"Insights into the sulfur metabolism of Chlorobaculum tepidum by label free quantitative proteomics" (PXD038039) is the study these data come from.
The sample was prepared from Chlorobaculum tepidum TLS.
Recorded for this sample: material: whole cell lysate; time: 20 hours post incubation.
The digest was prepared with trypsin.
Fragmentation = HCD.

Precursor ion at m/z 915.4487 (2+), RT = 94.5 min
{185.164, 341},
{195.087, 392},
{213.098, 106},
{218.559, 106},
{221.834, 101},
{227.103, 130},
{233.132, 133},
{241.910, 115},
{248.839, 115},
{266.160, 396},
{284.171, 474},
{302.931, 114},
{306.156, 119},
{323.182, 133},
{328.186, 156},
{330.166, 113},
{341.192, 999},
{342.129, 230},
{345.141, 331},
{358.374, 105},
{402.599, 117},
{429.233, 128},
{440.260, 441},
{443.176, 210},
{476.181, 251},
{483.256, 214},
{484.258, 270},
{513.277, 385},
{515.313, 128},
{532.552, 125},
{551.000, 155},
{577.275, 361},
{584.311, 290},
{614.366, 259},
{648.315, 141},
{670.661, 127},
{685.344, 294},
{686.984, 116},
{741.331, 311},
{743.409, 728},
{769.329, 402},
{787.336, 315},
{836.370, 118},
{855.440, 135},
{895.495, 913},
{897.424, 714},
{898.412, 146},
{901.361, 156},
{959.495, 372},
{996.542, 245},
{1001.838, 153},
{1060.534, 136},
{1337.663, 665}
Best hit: VLDTPEDTPTLAPSAM[Oxidation]R (prob. 90%)
Calculated monoisotopic mass: 1828.8877 Da
Mass error: -2.6 ppm
Share of listed intensity explained: 29%
Cleavages seen: 6 of 16
Protein match: tRNA-specific 2-thiouridylase MnmA (mnmA, Q8KBD3)
Protein positions: 38-54
Protein's organism: Chlorobaculum tepidum
Observed mass: 1828.883 Da
Ion assignments:
{185.164, 341} "a2",
{195.087, 392} "none",
{213.098, 106} "none",
{218.559, 106} "none",
{221.834, 101} "none",
{227.103, 130} "none",
{233.132, 133} "none",
{241.910, 115} "none",
{248.839, 115} "none",
{266.160, 396} "none",
{284.171, 474} "none",
{302.931, 114} "none",
{306.156, 119} "none",
{323.182, 133} "none",
{328.186, 156} "b3",
{330.166, 113} "none",
{341.192, 999} "none",
{342.129, 230} "none",
{345.141, 331} "none",
{358.374, 105} "none",
{402.599, 117} "none",
{429.233, 128} "b4",
{440.260, 441} "none",
{443.176, 210} "none",
{476.181, 251} "none",
{483.256, 214} "none",
{484.258, 270} "none",
{513.277, 385} "y5-CH4SO",
{515.313, 128} "none",
{532.552, 125} "none",
{551.000, 155} "none",
{577.275, 361} "y5",
{584.311, 290} "y6-CH4SO",
{614.366, 259} "none",
{648.315, 141} "y6",
{670.661, 127} "none",
{685.344, 294} "none",
{686.984, 116} "none",
{741.331, 311} "none",
{743.409, 728} "none",
{769.329, 402} "none",
{787.336, 315} "none",
{836.370, 118} "none",
{855.440, 135} "none",
{895.495, 913} "y9-CH4SO",
{897.424, 714} "none",
{898.412, 146} "none",
{901.361, 156} "none",
{959.495, 372} "y9",
{996.542, 245} "y10-CH4SO",
{1001.838, 153} "none",
{1060.534, 136} "y10",
{1337.663, 665} "y13-CH4SO"